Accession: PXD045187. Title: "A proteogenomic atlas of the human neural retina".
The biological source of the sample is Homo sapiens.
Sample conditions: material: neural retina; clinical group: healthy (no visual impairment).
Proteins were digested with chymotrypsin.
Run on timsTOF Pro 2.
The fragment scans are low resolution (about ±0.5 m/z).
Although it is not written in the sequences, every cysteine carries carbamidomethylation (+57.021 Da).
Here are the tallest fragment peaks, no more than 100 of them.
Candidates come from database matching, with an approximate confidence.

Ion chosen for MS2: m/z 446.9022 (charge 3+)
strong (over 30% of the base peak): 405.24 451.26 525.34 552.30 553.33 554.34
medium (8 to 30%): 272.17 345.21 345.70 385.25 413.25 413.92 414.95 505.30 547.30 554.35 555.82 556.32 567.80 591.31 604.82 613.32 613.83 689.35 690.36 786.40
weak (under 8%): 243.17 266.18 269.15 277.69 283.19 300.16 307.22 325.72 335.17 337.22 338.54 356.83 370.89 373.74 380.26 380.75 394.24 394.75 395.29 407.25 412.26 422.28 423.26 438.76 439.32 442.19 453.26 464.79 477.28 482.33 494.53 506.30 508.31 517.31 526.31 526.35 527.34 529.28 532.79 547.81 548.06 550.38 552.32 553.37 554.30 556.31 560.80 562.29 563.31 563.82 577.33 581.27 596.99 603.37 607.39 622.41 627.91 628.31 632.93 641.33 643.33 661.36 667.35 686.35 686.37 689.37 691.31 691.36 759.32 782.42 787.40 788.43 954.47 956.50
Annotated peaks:
y3+ +ERT 405.24
y4+ +F 552.30
y5+ +H 689.35
y5++ 345.21
y6+ +P 786.40
y8+ +PA 954.47
y9++ +R 555.82
y10++ +D 613.32
b3+ +IDR 385.25
b4+ +P 482.33
b5+ +A 553.33
Proposed peptides:
#1 IDRPAPHFERT [99%]
Mods: none
Precursor error: +0.6 ppm
Explained intensity: 35%
Order not fixed by the main ion series: E9-T11